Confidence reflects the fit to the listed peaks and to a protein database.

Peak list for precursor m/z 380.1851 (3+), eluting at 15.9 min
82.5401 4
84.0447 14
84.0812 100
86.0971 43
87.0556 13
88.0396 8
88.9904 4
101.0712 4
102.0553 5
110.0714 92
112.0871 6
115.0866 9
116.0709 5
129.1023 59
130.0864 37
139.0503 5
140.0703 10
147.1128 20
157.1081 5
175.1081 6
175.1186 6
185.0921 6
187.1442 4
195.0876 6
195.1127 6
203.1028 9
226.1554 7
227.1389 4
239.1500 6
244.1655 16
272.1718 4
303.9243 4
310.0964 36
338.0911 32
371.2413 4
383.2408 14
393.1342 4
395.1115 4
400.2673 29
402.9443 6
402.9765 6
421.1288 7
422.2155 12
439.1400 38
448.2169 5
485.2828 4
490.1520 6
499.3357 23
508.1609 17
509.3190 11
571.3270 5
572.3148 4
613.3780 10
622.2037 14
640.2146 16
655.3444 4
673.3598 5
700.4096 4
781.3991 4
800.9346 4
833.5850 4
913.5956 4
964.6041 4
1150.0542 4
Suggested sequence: C[+39.9949]GHTSNVRPK (likely)
Neutral mass: 1137.533 Da
Assignments: 147.11 y1+ | 244.17 y2+ | 400.27 y3+ | 499.34 y4+ | 613.38 y5+ | 700.41 y6+ | 338.09 b3+ | 439.14 b4+ | 640.21 b6+ | 129.10 y1-H2O+ | 130.09 y1-NH3+ | 226.16 y2-H2O+ | 227.14 y2-NH3+ | 383.24 y3-NH3+ | 421.13 b4-H2O+ | 508.16 b5-H2O+ | 622.20 b6-H2O+ | 310.10 a3+ | 195.09 internal GH | 84.08 imm. K-NH3 | 87.06 imm. N | 110.07 imm. H | 112.09 imm. R-NH3

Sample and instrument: The analysed material came from Schistosoma mansoni. Conditions of this sample: material: esophageal fragment; time: adult, 45 days after mouse infection. The sample was digested using trypsin.